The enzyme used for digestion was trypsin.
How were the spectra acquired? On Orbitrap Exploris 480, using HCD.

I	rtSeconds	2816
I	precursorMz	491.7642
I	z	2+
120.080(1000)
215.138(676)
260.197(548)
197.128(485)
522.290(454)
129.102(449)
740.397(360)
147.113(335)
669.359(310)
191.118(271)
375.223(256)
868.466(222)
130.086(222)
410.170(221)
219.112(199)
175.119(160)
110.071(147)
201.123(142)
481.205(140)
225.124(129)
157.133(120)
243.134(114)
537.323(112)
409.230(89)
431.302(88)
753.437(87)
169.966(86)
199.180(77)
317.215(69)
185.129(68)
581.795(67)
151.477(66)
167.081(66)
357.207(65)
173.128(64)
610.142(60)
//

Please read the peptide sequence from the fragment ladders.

Precursor m/z 491.7642, charge 2+, neutral mass 981.514 Da.

y ladder as read from the C-terminus, with water plus a proton (19.018) as the base:
y1 147.113: +128.095 = K
y2 260.197: +113.084 = L/I
y3 375.223: +115.026 = D
y4 522.290: +147.067 = F
y5 669.359: +147.069 = F
y6 740.397: +71.038 = A
Last y ion to MH+: 242.12 = a gap that may be E + L/I, or K + N (this step gives no order)

Partial sequence: (242.12 Da)AFFDLK. L is written for L/I.

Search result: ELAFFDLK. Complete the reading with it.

EL accounts for the 242.12 gap (calc. 242.127).
Total: 981.517 Da calculated, 981.514 Da from the precursor.

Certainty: very high
Matched peaks: 120.080 imm(F) | 215.138 a_2 | 260.197 y_2 | 522.290 y_4 | 129.102 y_1-H2O | 740.397 y_6 | 147.113 y_1 | 669.359 y_5 | 191.118 internal AF-CO | 375.223 y_3 | 130.086 y_1-NH3 | 410.170 internal FFD | 219.112 internal AF | 481.205 internal AFFD | 225.124 b_2-H2O | 157.133 internal LA-CO | 243.134 b_2 | 185.129 internal LA